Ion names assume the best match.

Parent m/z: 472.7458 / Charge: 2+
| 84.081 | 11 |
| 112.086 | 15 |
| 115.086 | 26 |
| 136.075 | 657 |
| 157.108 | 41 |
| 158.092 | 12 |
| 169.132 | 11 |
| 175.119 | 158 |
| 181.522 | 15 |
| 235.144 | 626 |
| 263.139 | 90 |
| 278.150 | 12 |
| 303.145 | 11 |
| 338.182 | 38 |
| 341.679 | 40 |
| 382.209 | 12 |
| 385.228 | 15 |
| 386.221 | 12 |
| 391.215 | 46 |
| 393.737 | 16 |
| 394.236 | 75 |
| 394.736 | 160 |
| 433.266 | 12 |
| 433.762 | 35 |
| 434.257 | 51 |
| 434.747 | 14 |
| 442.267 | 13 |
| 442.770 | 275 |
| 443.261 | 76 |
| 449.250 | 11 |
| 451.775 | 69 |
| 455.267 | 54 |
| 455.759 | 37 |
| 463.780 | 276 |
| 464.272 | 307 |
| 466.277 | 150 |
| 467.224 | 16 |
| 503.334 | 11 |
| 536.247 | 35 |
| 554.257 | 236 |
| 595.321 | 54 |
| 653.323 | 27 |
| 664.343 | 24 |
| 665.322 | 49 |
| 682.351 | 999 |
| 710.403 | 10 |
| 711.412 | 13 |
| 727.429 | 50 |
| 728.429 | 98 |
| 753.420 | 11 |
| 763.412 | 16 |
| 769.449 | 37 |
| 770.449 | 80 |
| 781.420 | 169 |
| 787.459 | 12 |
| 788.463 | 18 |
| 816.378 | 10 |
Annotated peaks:
466.277 y3+ +YRK
595.321 y4+ +E
682.351 y5+ +S
341.679 y5++
781.420 y6+ +V
391.215 y6++
263.139 b2+ +YV
449.250 y3-NH3+
664.343 y5-H2O+
665.322 y5-NH3+
763.412 y6-H2O+
382.209 y6-H2O++
235.144 a2+
536.247 int SEYR
84.081 K-NH3 immonium
112.086 R-NH3 immonium
136.075 Y immonium
Possible identities:
  YVSEYRK, probability 98%
Modifications: none | Mass error: +0.8 ppm | Share of listed intensity explained: 55% | Cleavages seen: 4 of 6 | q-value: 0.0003 | Source protein: Ribosomal protein RPL7 (RPL7, A0A125YUF7) | Species: Toxoplasma gondii | Observed mass: 943.477 Da

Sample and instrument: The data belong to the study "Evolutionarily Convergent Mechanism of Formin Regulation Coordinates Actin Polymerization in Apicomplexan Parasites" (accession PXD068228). Sample species: Toxoplasma gondii ME49. Experimental condition: strain: ME49; extract: in-gel tryptic digest. Digested with trypsin. Spectra were acquired on Orbitrap Eclipse.